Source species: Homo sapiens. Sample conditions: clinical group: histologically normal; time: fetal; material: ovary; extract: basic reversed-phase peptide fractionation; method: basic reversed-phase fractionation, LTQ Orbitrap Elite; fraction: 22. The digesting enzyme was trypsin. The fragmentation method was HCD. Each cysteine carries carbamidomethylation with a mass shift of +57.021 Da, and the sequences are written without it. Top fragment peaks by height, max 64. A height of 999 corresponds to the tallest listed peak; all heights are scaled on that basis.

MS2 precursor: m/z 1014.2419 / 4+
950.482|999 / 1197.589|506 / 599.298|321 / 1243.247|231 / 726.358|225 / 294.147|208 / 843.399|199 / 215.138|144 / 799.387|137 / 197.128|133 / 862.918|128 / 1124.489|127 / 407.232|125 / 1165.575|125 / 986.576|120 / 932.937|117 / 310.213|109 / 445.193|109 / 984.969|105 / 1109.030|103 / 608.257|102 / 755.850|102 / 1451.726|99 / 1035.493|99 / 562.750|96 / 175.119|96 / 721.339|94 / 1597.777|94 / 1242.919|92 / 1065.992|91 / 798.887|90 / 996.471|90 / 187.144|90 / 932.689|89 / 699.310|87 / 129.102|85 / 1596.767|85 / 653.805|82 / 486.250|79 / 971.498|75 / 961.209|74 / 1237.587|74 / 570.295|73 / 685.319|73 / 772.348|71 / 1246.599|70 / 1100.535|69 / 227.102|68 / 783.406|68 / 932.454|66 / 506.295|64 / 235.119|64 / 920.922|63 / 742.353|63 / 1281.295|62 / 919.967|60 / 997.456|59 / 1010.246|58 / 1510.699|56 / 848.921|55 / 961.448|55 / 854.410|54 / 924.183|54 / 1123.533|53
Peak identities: {"175.119": "y1", "742.353": "y5", "843.399": "y6", "971.498": "y7", "486.250": "y7++", "1100.535": "y8", "1197.589": "y9", "599.298": "y9++", "1596.767": "y13", "798.887": "y13++", "920.922": "y15++", "984.969": "y16++", "1035.493": "y17++", "1109.030": "y18++", "1165.575": "y19++", "1242.919": "y31+++", "215.138": "b2", "1451.726": "b13", "726.358": "b13++", "862.918": "b15++", "197.128": "b2-H2O", "310.213": "b3-H2O", "854.410": "b15-NH3++", "1597.777": "b28-NH3++", "187.144": "a2", "227.102": "internal-EP", "235.119": "internal-PH", "445.193": "internal-SEDI", "799.387": "y13++ M+1", "1243.247": "y31+++ M+1"}
Possible identities:
#1 LTLPHSIRSDSEDICLFTKDEPNSTPEKTEQFYR - highly likely, 90%
Chemical formula: C176H273N47O61S
Monoisotopic mass: 4052.9426 Da
Intensity explained: 51%
Cleavages seen: 15 of 33
Species: Homo sapiens
Stretches of unproven order: L1-T2, P4-D13, I14-C15, D20-E21, P22-T25, E30-Y33